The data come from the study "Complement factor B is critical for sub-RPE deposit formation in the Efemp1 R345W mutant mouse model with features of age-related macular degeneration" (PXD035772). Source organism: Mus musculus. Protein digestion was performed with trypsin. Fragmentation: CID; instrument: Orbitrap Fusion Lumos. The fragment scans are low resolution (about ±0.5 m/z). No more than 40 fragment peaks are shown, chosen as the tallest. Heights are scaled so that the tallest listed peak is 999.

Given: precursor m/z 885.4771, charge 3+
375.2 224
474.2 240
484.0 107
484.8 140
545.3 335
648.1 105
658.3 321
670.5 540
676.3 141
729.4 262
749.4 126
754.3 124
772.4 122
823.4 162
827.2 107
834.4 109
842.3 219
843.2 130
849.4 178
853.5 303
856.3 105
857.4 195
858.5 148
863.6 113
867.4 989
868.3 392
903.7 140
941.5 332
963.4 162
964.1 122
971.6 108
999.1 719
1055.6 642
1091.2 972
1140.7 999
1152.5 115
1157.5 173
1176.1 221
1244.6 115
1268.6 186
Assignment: (+229.16)-ELQELVQAQAASGEELALAVAER [0.99]
Modified residues: a TMT 6/10/11-plex tag on the N-terminus; Matched intensity: 62%; Cleavages seen: 11 of 22; Protein match: Retinaldehyde-binding protein 1 (Rlbp1, Q9Z275); Taxon: Mus musculus; Precursor neutral mass: 2653.409 Da
Marked peaks: 375.2 (y3), 474.2 (y4), 545.3 (y5), 658.3 (y6), 971.6 (y9), 1157.5 (y11), 1244.6 (y12), 857.4 (y17 2+), 941.5 (b6), 1268.6 (b9), 670.5 (b10 2+), 999.1 (b17 2+), 1055.6 (b18 2+), 1091.2 (b19 2+), 1176.1 (b21 2+), 729.4 (y7 or b4), 963.4 (y19 2+ or b16 2+), 1140.7 (b20 2+ or b8)